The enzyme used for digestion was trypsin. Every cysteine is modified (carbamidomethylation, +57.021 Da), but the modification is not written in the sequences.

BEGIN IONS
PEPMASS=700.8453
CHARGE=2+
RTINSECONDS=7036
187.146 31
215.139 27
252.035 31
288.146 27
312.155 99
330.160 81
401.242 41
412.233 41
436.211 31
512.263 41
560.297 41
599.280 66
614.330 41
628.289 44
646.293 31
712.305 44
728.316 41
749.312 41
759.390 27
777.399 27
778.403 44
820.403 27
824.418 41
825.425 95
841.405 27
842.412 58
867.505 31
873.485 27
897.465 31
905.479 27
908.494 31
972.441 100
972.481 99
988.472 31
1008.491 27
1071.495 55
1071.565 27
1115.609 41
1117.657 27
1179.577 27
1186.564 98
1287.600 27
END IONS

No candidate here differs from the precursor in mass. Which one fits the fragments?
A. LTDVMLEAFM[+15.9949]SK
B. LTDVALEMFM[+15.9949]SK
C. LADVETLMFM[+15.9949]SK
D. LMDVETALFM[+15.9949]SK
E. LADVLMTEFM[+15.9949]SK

LTDVMLEAFM[+15.9949]SK, choice A. Looking at matched b and y ions, we get 8 for A, 5 for B, 1 for C, 1 for D and 1 for E.

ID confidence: firm
Matched peaks: y5 = 599.280 | y6 = 728.316 | y7 = 841.405 | y8 = 972.441 | y9 = 1071.495 | y10 = 1186.564 | y11 = 1287.600 | b2 = 215.139 | b3 = 330.160 | b3-H2O = 312.155 | a2 = 187.146